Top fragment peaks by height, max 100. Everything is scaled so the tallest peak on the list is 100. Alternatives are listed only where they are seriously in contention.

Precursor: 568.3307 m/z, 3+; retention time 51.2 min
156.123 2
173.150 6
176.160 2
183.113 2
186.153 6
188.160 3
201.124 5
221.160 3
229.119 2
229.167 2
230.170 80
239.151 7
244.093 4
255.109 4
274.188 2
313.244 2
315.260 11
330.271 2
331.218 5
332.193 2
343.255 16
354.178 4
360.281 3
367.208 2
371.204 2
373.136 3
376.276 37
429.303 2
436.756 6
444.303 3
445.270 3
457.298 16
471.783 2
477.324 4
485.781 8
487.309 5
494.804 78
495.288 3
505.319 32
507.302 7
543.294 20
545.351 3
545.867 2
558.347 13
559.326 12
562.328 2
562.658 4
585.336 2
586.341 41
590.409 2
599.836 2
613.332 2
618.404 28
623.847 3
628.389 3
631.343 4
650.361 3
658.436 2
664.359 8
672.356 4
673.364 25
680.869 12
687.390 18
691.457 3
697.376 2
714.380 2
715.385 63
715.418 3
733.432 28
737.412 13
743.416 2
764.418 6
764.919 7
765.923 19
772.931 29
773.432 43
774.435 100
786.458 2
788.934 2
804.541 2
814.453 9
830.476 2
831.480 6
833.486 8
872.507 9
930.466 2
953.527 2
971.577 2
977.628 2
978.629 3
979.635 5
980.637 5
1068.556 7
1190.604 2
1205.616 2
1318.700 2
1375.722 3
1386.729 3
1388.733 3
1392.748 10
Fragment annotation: 376.276 is y1, 505.319 is y2, 618.404 is y3, 733.432 is y4, 445.270 is y5^2, 494.804 is y6^2, 559.326 is y7^2, 623.847 is y8^2, 680.869 is y9^2, 343.255 is b1, 457.298 is b2, 586.341 is b3, 715.385 is b4, 814.453 is b5, 485.781 is b6^2, 543.294 is b7^2, 599.836 is b8^2, 664.359 is b9^2, 487.309 is y2-18, 715.418 is y4-18, 872.507 is y5-17, 436.756 is y5-17^2, 971.577 is y6-17, 672.356 is y9-17^2, 697.376 is b4-18, 953.527 is b6-17, 1068.556 is b7-17, 315.260 is a1, 429.303 is a2, 558.347 is a3, 687.390 is a4, 786.458 is a5, 562.328 is p-18^3, 562.658 is p-17^3, 201.124 is int(EV-28), 229.119 is int(EV), 244.093 is int(NE), 371.204 is int(VRD), 373.136 is int(NEE), 230.170 is tag ion
ID: (tmt)-LNEEVRDLEK(tmt)
Conf.: near certain, 99%
Mods: a TMT 6/10/11-plex tag on the N-terminus and a TMT 6/10/11-plex tag on K10
Calculated mass: 1701.9667 Da
Mass error: +2.1 ppm
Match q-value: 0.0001
Protein match: Tropomyosin-2 (Tm2, P09491)
Location: 39-48
Protein's organism: Drosophila melanogaster
Measured neutral mass: 1701.970 Da
Stretches of unproven order: none

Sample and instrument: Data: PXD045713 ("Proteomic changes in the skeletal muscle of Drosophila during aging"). The sample was obtained from Drosophila melanogaster. Experimental condition: run type: fraction series; strain: w1118; material: thorax (skeletal muscle), male; mixed conditions: age 1 week and 8 weeks; fraction: 6. Protease used: trypsin. Acquired on Orbitrap Fusion with HCD.